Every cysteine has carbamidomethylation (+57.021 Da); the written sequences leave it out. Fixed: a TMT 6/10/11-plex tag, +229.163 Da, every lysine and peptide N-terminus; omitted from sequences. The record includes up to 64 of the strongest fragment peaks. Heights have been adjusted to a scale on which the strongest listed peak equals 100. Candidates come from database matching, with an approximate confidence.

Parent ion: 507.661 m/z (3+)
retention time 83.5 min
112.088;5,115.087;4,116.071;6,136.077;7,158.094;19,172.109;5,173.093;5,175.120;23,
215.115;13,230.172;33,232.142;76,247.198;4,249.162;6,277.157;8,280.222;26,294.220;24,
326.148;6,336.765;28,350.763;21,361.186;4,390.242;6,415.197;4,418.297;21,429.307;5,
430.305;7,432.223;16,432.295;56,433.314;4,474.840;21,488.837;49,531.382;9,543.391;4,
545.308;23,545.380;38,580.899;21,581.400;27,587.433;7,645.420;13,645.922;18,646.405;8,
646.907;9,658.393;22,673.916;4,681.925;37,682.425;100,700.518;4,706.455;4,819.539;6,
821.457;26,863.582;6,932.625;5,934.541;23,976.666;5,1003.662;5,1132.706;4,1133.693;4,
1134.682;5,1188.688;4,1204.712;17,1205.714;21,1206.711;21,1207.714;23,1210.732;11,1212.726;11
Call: KIYLLAEGR 0.99
Modified residues: only the fixed ones; Elemental formula: C65[13C]8H123N15[15N]2O17; Theoretical neutral mass: 1519.9492 Da; Explained intensity: 57%; Bond coverage: 8 of 8; Source protein: Adenosylhomocysteinase (ahcY, B8G010); Position in protein: 340-348; Taxon: Desulfitobacterium hafniense
Explained peaks: 112.088 = immonium R-NH3, 136.077 = immonium Y, 158.094 = y1-NH3, 175.120 = y1, 215.115 = y2-NH3, 230.172 = tag ion, 232.142 = y2, 249.162 = internal-IY-CO, 277.157 = internal-IY, 294.220 = b1^2, 350.763 = b2^2, 361.186 = y3, 390.242 = internal-IYL, 415.197 = y4-NH3, 432.223 = y4, 432.295 = b3^2, 488.837 = b4^2, 545.308 = y5, 545.380 = b5^2, 580.899 = b6^2, 581.400 = b6^2 iso1, 587.433 = b1, 645.420 = b7^2, 645.922 = b7^2 iso1, 658.393 = y6, 700.518 = b2, 821.457 = y7, 863.582 = b3, 934.541 = y8, 976.666 = b4

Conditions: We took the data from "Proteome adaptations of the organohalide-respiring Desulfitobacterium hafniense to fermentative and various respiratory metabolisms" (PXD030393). Species: Desulfitobacterium hafniense DCB-2. Sample conditions: strain: DCB-2; material: cells; extract: OFF-Gel peptide fraction; fraction: 11. Protease used: trypsin. Fragmentation was carried out by HCD, with Orbitrap Fusion Lumos as the instrument.